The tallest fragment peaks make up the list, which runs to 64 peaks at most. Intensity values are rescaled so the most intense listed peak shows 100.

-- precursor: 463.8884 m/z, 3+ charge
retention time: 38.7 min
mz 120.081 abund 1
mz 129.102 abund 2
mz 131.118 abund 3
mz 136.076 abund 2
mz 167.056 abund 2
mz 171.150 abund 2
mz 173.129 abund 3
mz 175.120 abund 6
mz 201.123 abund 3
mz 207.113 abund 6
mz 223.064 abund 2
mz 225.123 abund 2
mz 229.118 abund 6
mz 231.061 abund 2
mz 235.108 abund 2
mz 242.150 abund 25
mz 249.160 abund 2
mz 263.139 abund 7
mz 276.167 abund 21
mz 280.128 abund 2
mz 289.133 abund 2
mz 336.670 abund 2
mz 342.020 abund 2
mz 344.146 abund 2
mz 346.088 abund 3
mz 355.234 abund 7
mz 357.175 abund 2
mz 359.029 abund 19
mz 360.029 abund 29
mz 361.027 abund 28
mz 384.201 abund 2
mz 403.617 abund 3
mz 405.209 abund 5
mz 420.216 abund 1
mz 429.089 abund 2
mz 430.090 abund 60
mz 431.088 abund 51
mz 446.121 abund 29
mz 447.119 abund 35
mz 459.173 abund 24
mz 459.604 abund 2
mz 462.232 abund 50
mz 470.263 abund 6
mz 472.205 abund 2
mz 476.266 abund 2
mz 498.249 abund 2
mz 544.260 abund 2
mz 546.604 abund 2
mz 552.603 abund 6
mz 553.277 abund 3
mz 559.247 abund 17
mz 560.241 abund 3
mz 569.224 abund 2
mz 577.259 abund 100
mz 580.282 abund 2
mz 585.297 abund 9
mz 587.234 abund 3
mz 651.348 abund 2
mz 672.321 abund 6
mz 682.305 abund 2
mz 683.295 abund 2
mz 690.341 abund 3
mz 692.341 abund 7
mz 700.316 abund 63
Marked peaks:
- y1, 175.120
- y2, 276.167
- y3, 405.209
- y4, 462.232
- y5, 577.259
- y5++, 289.133
- y6, 690.341
- b2, 242.150
- b3, 355.234
- b4, 470.263
- b6, 700.316
- y5-H2O, 559.247
- y5-H2O++, 280.128
- y6-H2O++, 336.670
- b2-NH3, 225.123
- b6-H2O, 682.305
- b6-NH3, 683.295
- a6, 672.321
- int LD-CO, 201.123
- int LD, 229.118
- int DD, 231.061
- int LDD, 344.146
- int DDD, 346.088
- int QLD, 357.175
- int LDDD, 459.173
- int QLDD, 472.205
Rank 1: LQLDDDIDGETR
Confidence: near certain
Alternatives: n/a
Formula: C56H92N16O25; Monoisotopic mass: 1388.6420 Da; Error: +1.0 ppm; Share of listed intensity explained: 52%; Source protein: Sorting nexin-30 (SNX30, Q5VWJ9); Residues: 78-89; Organism: Homo sapiens

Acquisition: Sample from Homo sapiens. Peptides were generated by digestion with trypsin. The technique used to fragment the peptides was HCD.